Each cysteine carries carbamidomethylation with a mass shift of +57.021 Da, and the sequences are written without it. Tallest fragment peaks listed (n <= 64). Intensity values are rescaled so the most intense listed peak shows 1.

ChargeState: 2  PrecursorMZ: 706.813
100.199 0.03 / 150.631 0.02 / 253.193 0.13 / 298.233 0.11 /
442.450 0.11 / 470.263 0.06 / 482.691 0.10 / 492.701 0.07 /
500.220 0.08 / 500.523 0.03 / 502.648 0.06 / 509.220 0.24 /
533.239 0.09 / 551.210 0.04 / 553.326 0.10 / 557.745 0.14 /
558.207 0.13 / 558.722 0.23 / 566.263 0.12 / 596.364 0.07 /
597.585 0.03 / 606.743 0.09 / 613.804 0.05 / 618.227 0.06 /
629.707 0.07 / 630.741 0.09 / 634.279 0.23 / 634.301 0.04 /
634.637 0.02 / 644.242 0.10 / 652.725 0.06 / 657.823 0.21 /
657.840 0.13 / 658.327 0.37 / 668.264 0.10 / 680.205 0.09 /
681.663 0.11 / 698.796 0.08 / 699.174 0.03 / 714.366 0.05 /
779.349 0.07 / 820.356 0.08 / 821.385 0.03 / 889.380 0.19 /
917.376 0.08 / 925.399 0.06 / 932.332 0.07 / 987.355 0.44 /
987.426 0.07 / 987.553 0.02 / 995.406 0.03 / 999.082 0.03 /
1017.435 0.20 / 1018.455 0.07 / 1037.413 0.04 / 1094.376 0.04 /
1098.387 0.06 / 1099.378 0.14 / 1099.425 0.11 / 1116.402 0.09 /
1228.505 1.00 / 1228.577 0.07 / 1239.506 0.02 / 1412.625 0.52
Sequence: AILQS[Phospho]WTDNER, 99%
Modified residues: phosphorylation on S5
Elemental formula: C57H90N17O23P
Calculated mass: 1411.6133 Da
Intensity explained: 46%
Protein: 5-azacytidine-induced protein 2 (AZI2, Q9H6S1)
Protein positions: 314-324
Organism: Homo sapiens
Observed mass: 1411.611 Da
Order not fixed by the main ion series: A1-I2, N9-R11
Assigned peaks:
100.199 0.03 ? / 150.631 0.02 ? / 253.193 0.13 ? / 298.233 0.11 ? /
442.450 0.11 ? / 470.263 0.06 ? / 482.691 0.10 ? / 492.701 0.07 ? /
500.220 0.08 ? / 500.523 0.03 ? / 502.648 0.06 ? / 509.220 0.24 y8-98(2+) /
533.239 0.09 y4 / 551.210 0.04 ? / 553.326 0.10 ? / 557.745 0.14 ? /
558.207 0.13 y8(2+) / 558.722 0.23 ? / 566.263 0.12 ? / 596.364 0.07 ? /
597.585 0.03 ? / 606.743 0.09 ? / 613.804 0.05 ? / 618.227 0.06 ? /
629.707 0.07 ? / 630.741 0.09 ? / 634.279 0.23 y5 / 634.301 0.04 ? /
634.637 0.02 ? / 644.242 0.10 ? / 652.725 0.06 ? / 657.823 0.21 prec-98(2+) /
657.840 0.13 ? / 658.327 0.37 ? / 668.264 0.10 ? / 680.205 0.09 ? /
681.663 0.11 ? / 698.796 0.08 ? / 699.174 0.03 ? / 714.366 0.05 ? /
779.349 0.07 b6 / 820.356 0.08 y6 / 821.385 0.03 ? / 889.380 0.19 y7-98 /
917.376 0.08 ? / 925.399 0.06 ? / 932.332 0.07 ? / 987.355 0.44 y7 /
987.426 0.07 ? / 987.553 0.02 ? / 995.406 0.03 b8 / 999.082 0.03 ? /
1017.435 0.20 y8-98 / 1018.455 0.07 ? / 1037.413 0.04 ? / 1094.376 0.04 ? /
1098.387 0.06 y8-17 / 1099.378 0.14 ? / 1099.425 0.11 ? / 1116.402 0.09 ? /
1228.505 1.00 y9 / 1228.577 0.07 ? / 1239.506 0.02 ? / 1412.625 0.52 prec

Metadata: Sampled organism(s): Homo sapiens. The sample: strain: HEK293T; material: cell lysate; extract: TiO2 phosphopeptide enrichment. The protease here was trypsin.